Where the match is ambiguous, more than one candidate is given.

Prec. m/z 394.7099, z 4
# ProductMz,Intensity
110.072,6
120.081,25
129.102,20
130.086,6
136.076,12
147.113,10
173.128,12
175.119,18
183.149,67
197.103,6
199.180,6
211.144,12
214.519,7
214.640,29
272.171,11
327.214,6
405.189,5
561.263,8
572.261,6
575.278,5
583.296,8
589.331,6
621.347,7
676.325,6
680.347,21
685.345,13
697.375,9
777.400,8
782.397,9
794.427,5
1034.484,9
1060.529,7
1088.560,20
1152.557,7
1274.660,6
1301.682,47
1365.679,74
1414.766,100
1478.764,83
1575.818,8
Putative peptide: PLGRPM(ox)GGPPGDRPR
Confidence: good, 95%
PTMs: oxidation on M6; Formula: C66H110N24O19S; Share of listed intensity explained: 74%; Residues whose order the peaks leave open: G3-R4, P5-G8, P10-D12
Marked peaks: 1414.766 [y14-CH4SO], 1478.764 [y14], 1365.679 [y13], 183.149 [a2], 1301.682 [y13-CH4SO], 214.640 [y3++], 680.347 [y6-NH3], 1088.560 [y11-CH4SO], 175.119 [y1], 211.144 [b2], 272.171 [y2], 697.375 [y6], 782.397 [b8], 583.296 [y5-NH3], 777.400 [y7-NH3], 1575.818 [precursor], 1152.557 [y11], 327.214 [internal-LGR], 794.427 [y7]

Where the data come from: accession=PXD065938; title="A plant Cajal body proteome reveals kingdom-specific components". Sample source (organism): Nicotiana benthamiana. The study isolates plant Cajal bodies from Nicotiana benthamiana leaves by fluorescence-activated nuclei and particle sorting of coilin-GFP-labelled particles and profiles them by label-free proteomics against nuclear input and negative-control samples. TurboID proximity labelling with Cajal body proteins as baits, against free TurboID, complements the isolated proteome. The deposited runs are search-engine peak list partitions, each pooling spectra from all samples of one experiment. The sample: material: leaf; extract: streptavidin-enriched biotinylated proteins; treatment: biotin labelling; method: Q Exactive HF, top7; pooled peak list. Cleavage enzyme: trypsin. Multiply charged fragments may be listed at their singly charged m/z, since the data were charge-deconvoluted.